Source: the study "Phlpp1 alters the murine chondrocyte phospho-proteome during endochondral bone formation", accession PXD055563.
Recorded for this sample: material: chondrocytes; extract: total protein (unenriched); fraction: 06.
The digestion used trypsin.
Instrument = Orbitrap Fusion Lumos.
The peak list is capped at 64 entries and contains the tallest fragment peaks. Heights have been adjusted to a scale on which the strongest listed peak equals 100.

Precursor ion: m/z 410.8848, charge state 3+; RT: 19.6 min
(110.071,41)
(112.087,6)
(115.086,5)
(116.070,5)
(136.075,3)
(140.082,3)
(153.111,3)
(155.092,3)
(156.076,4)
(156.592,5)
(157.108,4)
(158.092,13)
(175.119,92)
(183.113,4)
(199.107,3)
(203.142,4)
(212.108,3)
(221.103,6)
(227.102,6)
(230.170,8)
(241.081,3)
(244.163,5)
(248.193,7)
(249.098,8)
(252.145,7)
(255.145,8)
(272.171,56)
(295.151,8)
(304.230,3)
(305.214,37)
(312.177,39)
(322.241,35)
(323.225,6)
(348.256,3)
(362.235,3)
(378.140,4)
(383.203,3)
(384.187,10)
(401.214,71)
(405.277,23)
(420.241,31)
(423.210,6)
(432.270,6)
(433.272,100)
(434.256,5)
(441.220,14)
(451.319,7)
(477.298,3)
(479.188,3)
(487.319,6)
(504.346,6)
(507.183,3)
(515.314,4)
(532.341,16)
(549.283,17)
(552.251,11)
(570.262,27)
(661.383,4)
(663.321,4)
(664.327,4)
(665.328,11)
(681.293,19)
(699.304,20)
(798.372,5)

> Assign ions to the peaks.
  175.12 y1 +R
  312.18 y2 +H
  156.59 y2²⁺
  441.22 y3 +E
  570.26 y4 +E
  699.30 y5 +E
  798.37 y6 +V
  433.27 b1 +(+304.21)-Q
  532.34 b2 +V
  661.38 b3 +E
  157.11 y1-H2O
  158.09 y1-NH3
  295.15 y2-NH3
  423.21 y3-H2O
  212.11 y3-H2O²⁺
  552.25 y4-H2O
  681.29 y5-H2O
  515.31 b2-NH3
  405.28 a1
  504.35 a2
  110.07 immonium H
  112.09 immonium R-NH3
  305.21 tag ion

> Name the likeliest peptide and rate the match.
(+304.21)-QVEEEHR
Reliability: firm, 99%

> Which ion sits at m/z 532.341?
m/z 532.341 is labelled b2, which refers to the first 2 residues (QV), charge 1+.

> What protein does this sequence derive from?
Golgi integral membrane protein 4 (Golim4, Q8BXA1), residues 298 to 304.

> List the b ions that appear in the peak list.
b1, b2 and b3.

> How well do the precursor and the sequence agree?
The theoretical m/z is 410.8848, which gives an error of +0.1 ppm.